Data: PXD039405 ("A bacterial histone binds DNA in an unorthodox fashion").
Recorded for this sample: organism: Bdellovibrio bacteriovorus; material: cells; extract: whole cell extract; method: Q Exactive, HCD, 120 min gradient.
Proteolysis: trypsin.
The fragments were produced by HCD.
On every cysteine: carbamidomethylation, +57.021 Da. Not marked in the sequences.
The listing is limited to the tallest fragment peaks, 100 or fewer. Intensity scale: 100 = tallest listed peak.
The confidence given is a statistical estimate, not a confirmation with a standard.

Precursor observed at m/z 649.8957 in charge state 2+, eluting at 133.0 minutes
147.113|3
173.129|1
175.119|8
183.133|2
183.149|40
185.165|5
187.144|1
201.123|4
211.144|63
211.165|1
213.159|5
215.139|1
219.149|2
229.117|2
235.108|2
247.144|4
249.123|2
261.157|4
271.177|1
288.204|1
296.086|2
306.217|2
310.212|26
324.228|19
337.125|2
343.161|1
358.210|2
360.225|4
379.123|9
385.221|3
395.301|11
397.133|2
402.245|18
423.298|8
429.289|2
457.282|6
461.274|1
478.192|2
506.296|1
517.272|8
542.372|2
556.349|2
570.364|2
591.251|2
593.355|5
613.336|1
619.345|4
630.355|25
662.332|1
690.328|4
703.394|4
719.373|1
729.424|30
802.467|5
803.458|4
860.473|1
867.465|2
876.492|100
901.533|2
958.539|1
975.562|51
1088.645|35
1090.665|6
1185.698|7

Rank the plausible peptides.
1) LPLVFVLDNIR | 99%

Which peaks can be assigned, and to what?
175.119 y1; 183.149 a2; 185.165 internal LV-CO; 201.123 internal LD-CO; 211.144 b2; 213.159 internal LV; 219.149 internal VF-CO; 229.117 internal LD; 247.144 internal VF; 271.177 y2-NH3; 288.204 y2; 306.217 b3-H2O; 310.212 internal PLV; 324.228 b3; 343.161 internal LDN; 360.225 internal LVF; 385.221 y3-NH3; 395.301 a4; 402.245 y3; 423.298 b4; 457.282 internal PLVF; 517.272 y4; 542.372 a5; 556.349 internal PLVFV; 570.364 b5; 593.355 y10++; 630.355 y5; 729.424 y6; 876.492 y7; 958.539 y8-NH3; 975.562 y8; 1088.645 y9; 1185.698 y10

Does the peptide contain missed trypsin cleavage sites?
Missed cleavages: none.

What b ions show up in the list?
b2, b3, b4 and b5.

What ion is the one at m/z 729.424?
m/z: 729.424 | Ion: y6 | Description: the last 6 residues (VLDNIR), charge 1+